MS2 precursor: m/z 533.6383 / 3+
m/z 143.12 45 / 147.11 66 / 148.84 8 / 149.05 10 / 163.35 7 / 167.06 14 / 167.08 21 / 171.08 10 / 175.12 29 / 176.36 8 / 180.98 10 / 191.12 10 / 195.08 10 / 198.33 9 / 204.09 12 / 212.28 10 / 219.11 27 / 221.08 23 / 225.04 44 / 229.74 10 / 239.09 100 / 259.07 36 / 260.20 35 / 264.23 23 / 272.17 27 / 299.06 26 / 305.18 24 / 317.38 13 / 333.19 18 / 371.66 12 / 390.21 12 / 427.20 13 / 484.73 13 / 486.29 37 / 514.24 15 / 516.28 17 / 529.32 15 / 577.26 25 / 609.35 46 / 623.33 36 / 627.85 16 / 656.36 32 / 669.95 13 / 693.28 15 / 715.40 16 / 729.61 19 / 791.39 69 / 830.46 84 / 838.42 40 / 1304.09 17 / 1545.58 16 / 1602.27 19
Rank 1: AVKDELLSEKPEIK
Probability correct: 90%
Molecular formula: C71H123N17O24
Calculated monoisotopic mass: 1597.8927 Da
Error: +0.2 ppm
Share of listed intensity explained: 23%
Cleavages seen: 5 of 13
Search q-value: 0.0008
Measured neutral mass: 1597.893 Da
Order taken from the database: A1-L6, S8-K10, P11-E12
Marked peaks:
143.12,a2
147.11,y1
260.20,y2
486.29,y4
656.36,b6
830.46,y7

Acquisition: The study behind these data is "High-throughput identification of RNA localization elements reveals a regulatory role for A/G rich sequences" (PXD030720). Material from Mus musculus was analysed. Recorded for this sample: material: RNA pull-down eluate from differentiated neuronal cell lysate; extract: desthiobiotinylated RNA affinity purification. The sample was digested using trypsin. Run on Q Exactive HF. Fragment m/z values are singly charged equivalents where a charge could be assigned, and as recorded otherwise.